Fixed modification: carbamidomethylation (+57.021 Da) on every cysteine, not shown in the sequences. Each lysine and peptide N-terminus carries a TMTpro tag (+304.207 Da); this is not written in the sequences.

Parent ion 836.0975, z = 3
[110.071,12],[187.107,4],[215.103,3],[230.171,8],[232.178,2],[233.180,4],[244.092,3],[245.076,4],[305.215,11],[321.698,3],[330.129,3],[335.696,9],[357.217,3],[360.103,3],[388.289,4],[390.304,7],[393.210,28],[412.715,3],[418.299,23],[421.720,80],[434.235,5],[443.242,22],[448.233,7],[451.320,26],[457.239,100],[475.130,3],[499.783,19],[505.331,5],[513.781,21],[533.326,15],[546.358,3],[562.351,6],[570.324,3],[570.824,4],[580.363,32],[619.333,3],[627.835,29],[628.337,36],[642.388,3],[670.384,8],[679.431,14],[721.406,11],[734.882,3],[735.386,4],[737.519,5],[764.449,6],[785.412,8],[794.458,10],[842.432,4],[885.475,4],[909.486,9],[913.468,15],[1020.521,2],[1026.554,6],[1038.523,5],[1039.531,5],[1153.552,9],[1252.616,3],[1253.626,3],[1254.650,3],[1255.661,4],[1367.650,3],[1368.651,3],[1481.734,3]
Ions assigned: b(6)²⁺ = 457.239, b(5)²⁺ = 421.720, b(9)²⁺ isotope = 628.337, y(2) = 580.363, b(9)²⁺ = 627.835, b(4)²⁺ = 393.210, y(1) = 451.320, b(1) = 418.299, b(7)²⁺ = 513.781, b(2) = 533.326, b(6) = 913.468, y(3) = 679.431, imm(H) = 110.071, tag ion = 305.215, y(4) = 794.458, y(5) = 909.486, y(7) = 1153.552, b(3)²⁺ = 335.696, b(3) = 670.384, b(4) = 785.412, a(1) = 390.304, b(6)-H2O²⁺ = 448.233, y(2)-H2O = 562.351, b(7) = 1026.554, a(2) = 505.331, y(6) isotope = 1039.531, y(6) = 1038.523, internal DE = 245.076, b(5) = 842.432, a(6) = 885.475, b(11)²⁺ isotope = 735.386, internal DV-CO = 187.107, b(8)²⁺ isotope = 570.824, y(9) isotope = 1368.651, y(9) = 1367.650, internal DGA = 244.092, y(8) isotope = 1253.626, b(5)-H2O²⁺ = 412.715, b(11)²⁺ = 734.882, internal DED = 360.103, internal DEDD = 475.130, b(8)²⁺ = 570.324, internal DV = 215.103, y(8) = 1252.616, internal DVD = 330.129, a(3) = 642.388, y(6)-H2O = 1020.521
Suggested sequence: LDHDGAILDVDEDDVEK
How sure: 99%
Alternatives: none
Modified residues: only the fixed ones; Elemental formula: C95[13C]14H174N22[15N]4O40; Theoretical neutral mass: 2505.2732 Da; Precursor mass error: -1.0 ppm; Matched intensity: 85%; From protein: Unconventional myosin-XVIIIa (MYO18A, Q92614); Protein's organism: Homo sapiens; Residues the ladder does not order: none

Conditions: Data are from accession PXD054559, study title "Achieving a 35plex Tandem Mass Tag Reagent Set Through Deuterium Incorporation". The sample analysed here came from Homo sapiens. Conditions of this sample: material: cells. Protease: trypsin. The technique used to fragment the peptides was HCD.